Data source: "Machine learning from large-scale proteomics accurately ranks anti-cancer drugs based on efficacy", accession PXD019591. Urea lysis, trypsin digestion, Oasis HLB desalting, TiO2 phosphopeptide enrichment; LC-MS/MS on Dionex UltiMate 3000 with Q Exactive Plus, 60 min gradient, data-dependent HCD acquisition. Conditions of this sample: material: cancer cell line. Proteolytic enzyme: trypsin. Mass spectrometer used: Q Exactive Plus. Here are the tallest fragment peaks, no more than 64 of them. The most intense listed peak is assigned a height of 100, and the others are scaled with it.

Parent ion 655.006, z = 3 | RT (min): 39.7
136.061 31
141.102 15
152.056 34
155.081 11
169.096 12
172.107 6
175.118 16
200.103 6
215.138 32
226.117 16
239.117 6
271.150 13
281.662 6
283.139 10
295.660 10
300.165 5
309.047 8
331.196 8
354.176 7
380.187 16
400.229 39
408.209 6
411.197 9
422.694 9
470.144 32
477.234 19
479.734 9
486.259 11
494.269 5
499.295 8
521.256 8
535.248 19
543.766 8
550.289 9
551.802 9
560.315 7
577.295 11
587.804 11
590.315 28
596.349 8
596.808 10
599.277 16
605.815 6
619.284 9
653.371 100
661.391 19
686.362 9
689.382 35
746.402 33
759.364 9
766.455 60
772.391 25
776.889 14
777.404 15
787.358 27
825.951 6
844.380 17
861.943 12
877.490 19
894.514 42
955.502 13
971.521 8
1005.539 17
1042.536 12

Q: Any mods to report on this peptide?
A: Yes. What should be reported: phosphorylation on S4.

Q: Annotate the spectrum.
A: internal PA-CO (141.102), internal GP (155.081), internal PA (169.096), y2 (215.138), internal PQ (226.117), b4-H3PO4++ (239.117), b2 (271.150), internal GPQ (283.139), b5-H3PO4++ (295.660), internal PQQ (354.176), b3 (408.209), internal GPQQ (411.197), b7++ (422.694), b4-H3PO4 (477.234), b9-H3PO4++ (486.259), b9++ (535.248), b10-H3PO4++ (550.289), y11-NH3++ (551.802), y11++ (560.315), b5-H3PO4 (590.315), y6 (596.349), b10++ (599.277), y7 (653.371), b6-H3PO4 (689.382), b7-H3PO4 (746.402), a6 (759.364), y8 (766.455), b6 (787.358), b16-H3PO4++ (825.951), b7 (844.380), y9-NH3 (877.490), y9 (894.514), b9-H3PO4 (971.521), y10-NH3 (1005.539)

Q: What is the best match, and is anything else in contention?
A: {"NRHS(ph)LVGPQQLGGRPAPV": 0.99}

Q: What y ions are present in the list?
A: y2, y6, y7, y8, y9 and y11.

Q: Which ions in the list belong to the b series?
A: b2, b3, b6, b7, b9 and b10.

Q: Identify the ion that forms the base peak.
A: m/z 653.371, ion y7, the last 7 residues (GGRPAPV), charge 1+.